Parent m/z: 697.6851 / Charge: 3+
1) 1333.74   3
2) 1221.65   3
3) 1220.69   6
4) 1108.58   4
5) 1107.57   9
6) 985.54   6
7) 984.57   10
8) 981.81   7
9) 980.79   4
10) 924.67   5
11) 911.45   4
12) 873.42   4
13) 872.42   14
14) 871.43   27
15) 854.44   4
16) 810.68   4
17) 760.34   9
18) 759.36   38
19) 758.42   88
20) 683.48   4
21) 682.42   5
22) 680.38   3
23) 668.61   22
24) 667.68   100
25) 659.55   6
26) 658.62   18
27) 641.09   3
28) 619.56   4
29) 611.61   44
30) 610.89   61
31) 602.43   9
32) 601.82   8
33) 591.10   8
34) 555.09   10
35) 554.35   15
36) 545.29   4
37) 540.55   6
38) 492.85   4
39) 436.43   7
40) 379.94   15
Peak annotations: 758.42 = y6 | 379.94 = y6++ | 871.43 = y7 +L | 436.43 = y7++ | 984.57 = y8 +L | 492.85 = y8++ | 591.10 = y10++ +PV | 619.56 = y11++ +G | 810.68 = y15++ | 682.42 = b6 | 911.45 = b9 +GDG | 1107.57 = b11 +PV | 554.35 = b11++ | 1220.69 = b12 +L | 610.89 = b12++ | 1333.74 = b13 +L | 667.68 = b13++ | 980.79 = b18++ | 545.29 = b11-H2O++ | 601.82 = b12-H2O++ | 658.62 = b13-H2O++ | 759.36 = y6 M+1 | 872.42 = y7 M+1 | 985.54 = y8 M+1 | 1108.58 = b11 M+1 | 1221.65 = b12 M+1
First choice: QQNTPIGDGPVLLPDNHYL
ID confidence: 0.99
Mods: none
Calculated mass: 2090.0433 Da
Matched intensity: 77%
Bond coverage: 8 of 18
Protein's organism: Aequorea victoria
Observed mass: 2090.033 Da
Residues the ladder does not order: Q1-T4, P5-I6, G7-D8, P10-V11, P14-Y18

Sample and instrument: The sample originates from Homo sapiens. The study asks how phosphorylation controls the stability of the RNA-binding protein CELF1 during epithelial-to-mesenchymal transition of breast epithelial cells. GFP-tagged CELF1 was expressed in MCF-10A cells treated with TGF-beta and the proteasome inhibitor MG-132, pulled down with GFP-trap, gel-purified and digested separately with trypsin or chymotrypsin to map post-translational modification sites. GFP-trap immunoprecipitation of GFP-CELF1, SDS-PAGE gel excision (50-120 kDa), trypsin or chymotrypsin digestion; nano-LC C18 45 min gradient, Orbitrap Fusion Lumos DDA top 30, CID ion trap MS/MS; Mascot search with phospho and GlyGly modifications. Recorded for this sample: strain: MCF-10A; material: cells, GFP-CELF1 immunoprecipitate gel band; genotype: overexpression of GFP-tagged wild-type CELF1; extract: chymotrypsin digest. Proteolysis was carried out with chymotrypsin. Tandem mass spectra were obtained on Orbitrap Fusion Lumos by means of CID fragmentation. Fragment m/z values are accurate only to about 0.5.